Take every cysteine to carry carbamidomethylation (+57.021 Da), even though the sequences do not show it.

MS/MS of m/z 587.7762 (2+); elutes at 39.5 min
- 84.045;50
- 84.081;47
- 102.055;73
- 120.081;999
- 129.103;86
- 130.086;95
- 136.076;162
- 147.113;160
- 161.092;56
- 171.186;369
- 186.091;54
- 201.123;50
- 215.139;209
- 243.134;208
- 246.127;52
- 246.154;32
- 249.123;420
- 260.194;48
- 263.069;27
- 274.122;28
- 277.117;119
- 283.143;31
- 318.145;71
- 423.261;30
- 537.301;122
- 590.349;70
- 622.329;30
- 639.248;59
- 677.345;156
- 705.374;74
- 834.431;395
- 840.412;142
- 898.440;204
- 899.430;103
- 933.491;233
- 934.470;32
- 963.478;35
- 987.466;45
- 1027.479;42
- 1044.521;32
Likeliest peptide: FEDM(+15.99)VNYIK
Match confidence: 0.99
PTMs: oxidation on M4
Elemental formula: C53H79N11O17S
Precursor mass error: +0.2 ppm
Bonds covered: 6 of 8
Neutral mass: 1173.538 Da
Peak identities:
- 84.045;50 "imm(E-H2O)"
- 84.081;47 "imm(K-NH3)"
- 102.055;73 "imm(E)"
- 120.081;999 "imm(F)"
- 129.103;86 "y1-H2O"
- 130.086;95 "y1-NH3"
- 136.076;162 "imm(Y)"
- 147.113;160 "y1"
- 161.092;56 "none"
- 171.186;369 "none"
- 186.091;54 "none"
- 201.123;50 "none"
- 215.139;209 "none"
- 243.134;208 "none"
- 246.127;52 "none"
- 246.154;32 "none"
- 249.123;420 "a2"
- 260.194;48 "y2"
- 263.069;27 "internal DM(+15.99)"
- 274.122;28 "none"
- 277.117;119 "b2"
- 283.143;31 "none"
- 318.145;71 "none"
- 423.261;30 "y3"
- 537.301;122 "y4"
- 590.349;70 "none"
- 622.329;30 "none"
- 639.248;59 "none"
- 677.345;156 "none"
- 705.374;74 "none"
- 834.431;395 "y7-CH4SO"
- 840.412;142 "none"
- 898.440;204 "y7"
- 899.430;103 "none"
- 933.491;233 "none"
- 934.470;32 "none"
- 963.478;35 "y8-CH4SO"
- 987.466;45 "none"
- 1027.479;42 "y8"
- 1044.521;32 "none"

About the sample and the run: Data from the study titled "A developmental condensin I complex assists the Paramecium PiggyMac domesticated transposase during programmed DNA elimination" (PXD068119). Organism(s): Paramecium tetraurelia. Proteins were cut into peptides with trypsin. The spectra were recorded on timsTOF Pro 2.